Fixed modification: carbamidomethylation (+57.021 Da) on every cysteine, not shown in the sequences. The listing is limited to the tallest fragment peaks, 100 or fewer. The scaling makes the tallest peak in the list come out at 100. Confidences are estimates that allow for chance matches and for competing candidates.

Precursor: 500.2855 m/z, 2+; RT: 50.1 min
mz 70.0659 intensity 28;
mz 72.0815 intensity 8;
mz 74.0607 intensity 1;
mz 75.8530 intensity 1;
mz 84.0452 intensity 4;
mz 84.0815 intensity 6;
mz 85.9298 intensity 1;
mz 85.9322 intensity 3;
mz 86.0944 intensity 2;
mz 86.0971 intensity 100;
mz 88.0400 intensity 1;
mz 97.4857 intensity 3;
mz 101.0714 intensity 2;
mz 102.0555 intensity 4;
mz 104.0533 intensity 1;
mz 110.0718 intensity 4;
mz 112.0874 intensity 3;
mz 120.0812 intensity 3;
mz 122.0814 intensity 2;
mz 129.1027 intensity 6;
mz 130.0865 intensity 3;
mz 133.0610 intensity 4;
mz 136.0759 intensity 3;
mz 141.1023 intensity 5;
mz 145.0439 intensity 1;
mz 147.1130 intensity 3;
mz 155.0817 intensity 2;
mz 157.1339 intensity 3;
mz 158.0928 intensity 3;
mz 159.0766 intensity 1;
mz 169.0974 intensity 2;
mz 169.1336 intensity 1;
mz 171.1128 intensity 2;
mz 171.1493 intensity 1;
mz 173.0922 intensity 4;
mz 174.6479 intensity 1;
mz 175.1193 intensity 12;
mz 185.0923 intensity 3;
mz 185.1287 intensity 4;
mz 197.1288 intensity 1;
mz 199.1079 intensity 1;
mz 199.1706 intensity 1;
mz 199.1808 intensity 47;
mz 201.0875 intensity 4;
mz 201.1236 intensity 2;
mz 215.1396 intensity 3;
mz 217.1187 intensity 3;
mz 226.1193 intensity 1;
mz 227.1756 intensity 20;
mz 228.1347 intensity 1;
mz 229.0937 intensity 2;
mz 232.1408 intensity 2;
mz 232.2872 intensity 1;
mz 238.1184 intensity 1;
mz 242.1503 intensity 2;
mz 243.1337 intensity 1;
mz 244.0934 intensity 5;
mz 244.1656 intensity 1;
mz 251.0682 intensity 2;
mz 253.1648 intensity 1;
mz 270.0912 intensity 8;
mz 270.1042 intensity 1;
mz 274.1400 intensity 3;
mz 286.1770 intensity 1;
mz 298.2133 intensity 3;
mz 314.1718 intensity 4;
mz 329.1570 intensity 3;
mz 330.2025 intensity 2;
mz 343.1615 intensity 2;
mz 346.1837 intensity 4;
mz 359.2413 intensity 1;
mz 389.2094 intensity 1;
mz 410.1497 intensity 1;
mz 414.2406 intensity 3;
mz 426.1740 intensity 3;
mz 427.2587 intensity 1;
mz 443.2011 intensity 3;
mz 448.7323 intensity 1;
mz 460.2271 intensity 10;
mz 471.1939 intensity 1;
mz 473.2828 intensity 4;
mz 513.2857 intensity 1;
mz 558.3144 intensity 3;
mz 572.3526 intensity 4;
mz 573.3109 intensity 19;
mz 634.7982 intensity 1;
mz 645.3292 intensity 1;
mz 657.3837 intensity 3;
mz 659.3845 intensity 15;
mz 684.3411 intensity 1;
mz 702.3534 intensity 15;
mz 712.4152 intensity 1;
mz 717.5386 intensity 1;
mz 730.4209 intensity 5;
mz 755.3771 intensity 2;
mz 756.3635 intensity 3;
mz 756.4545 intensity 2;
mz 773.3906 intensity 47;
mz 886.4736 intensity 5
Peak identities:
86.10 imm L/I
773.39 y7
199.18 a2
227.18 b2
573.31 y5
702.35 y6
175.12 y1
460.23 y4
886.47 y8
201.09 int. AE
102.06 imm E
346.18 y3
314.17 int. LAE
84.05 imm E-H2O
185.13 int. LA
173.09 int. AE-CO
157.13 int. LA-CO
756.36 y7-NH3
329.16 y3-NH3
298.21 b3
443.20 y4-NH3
112.09 imm R-NH3
158.09 y1-NH3
215.14 int. EI-CO
232.14 y2
229.09 int. NN
755.38 y7-H2O
684.34 y6-H2O
228.13 int. IN
243.13 int. EI
427.26 b4
ID: LLAEINNGR
Certainty: very high, 99%
Monoisotopic mass: 998.5509 Da
Mass error: +5.6 ppm
Intensity explained: 63%
Cleavages seen: 8 of 8
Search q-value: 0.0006
Observed mass: 998.556 Da
Residues the ladder does not order: none

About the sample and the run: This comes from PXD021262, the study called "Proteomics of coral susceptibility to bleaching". Experimental condition: organism: Montipora capitata; material: coral tissue and skeletal matrix. The peptides result from digestion with trypsin. Fragmentation was carried out by HCD, with Q Exactive as the instrument.